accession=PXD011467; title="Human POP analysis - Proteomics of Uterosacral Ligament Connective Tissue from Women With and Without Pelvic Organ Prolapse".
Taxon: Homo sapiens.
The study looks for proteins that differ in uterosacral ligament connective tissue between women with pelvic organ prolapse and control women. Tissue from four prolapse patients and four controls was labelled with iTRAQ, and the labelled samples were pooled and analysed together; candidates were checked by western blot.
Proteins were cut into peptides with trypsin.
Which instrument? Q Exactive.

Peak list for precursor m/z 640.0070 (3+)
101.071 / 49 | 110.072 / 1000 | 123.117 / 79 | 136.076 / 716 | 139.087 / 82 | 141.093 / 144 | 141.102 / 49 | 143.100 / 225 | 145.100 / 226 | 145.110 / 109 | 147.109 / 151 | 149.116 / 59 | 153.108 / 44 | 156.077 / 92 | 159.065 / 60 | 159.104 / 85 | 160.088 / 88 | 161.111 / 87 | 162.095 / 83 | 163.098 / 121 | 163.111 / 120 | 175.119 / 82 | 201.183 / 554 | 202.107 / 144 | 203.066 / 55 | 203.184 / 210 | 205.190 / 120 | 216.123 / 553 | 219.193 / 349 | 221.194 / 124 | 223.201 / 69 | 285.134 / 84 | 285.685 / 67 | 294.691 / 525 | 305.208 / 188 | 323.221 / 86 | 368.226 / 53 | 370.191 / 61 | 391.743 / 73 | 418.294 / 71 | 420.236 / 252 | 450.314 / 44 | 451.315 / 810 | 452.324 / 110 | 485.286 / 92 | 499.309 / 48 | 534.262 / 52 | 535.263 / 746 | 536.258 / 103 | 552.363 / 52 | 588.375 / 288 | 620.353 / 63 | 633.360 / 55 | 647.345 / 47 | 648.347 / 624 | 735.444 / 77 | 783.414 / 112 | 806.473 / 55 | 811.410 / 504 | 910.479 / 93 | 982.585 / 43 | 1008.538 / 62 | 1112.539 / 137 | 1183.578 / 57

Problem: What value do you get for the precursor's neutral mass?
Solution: By the relation M = (m/z − 1.00728) × 3, M is 1916.999 Da.

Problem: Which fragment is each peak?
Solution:
ion	m/z
y1	451.315
y2	588.375
y2^2	294.691
y3	735.444
y3^2	368.226
y4	806.473
y6	1008.538
b1	420.236
b2	535.263
b3	648.347
b4	811.410
b5	910.479
b7	1112.539
b8	1183.578
a3	620.353
a4	783.414
internal SD	203.066
internal FH	285.134
immonium H	110.072
immonium Y	136.076
cleaved tag	305.208

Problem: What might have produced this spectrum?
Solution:
1) (+304.21)-DDLYVSDAFHK(+304.21) | very high

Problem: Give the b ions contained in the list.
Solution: b1, b2, b3, b4, b5, b7 and b8.

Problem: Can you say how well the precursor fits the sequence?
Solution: Error in ppm: -5.3 (calculated m/z 640.0104).